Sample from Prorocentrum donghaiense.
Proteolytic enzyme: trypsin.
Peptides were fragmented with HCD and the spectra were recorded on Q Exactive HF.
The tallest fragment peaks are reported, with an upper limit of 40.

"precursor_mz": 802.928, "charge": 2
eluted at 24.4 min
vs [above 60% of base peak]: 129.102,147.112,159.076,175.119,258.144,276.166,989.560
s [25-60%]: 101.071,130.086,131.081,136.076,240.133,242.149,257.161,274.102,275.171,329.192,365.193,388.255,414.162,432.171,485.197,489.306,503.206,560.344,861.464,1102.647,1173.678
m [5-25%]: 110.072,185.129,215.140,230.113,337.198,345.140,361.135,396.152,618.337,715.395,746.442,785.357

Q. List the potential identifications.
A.
#1 SADSAALKDSVATLQK 99%

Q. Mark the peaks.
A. imm Q 101.071 | y1-H2O+ 129.102 | y1-NH3+ 130.086 | a2+ 131.081 | y1+ 147.112 | b2+ 159.076 | int AL 185.129 | int TL 215.140 | int SAA 230.113 | int LQ 242.149 | y2-H2O+ 257.161 | y2-NH3+ 258.144 | b3+ 274.102 | y2+ 275.171 | int ADSA 345.140 | b4+ 361.135 | y3+ 388.255 | b5-H2O+ 414.162 | b5+ 432.171 | b6-H2O+ 485.197 | y4+ 489.306 | b6+ 503.206 | y5+ 560.344 | y7+ 746.442 | y8+ 861.464 | y9+ 989.560 | y10+ 1102.647 | y11+ 1173.678

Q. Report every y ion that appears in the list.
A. y1, y2, y3, y4, y5, y7, y8, y9, y10 and y11.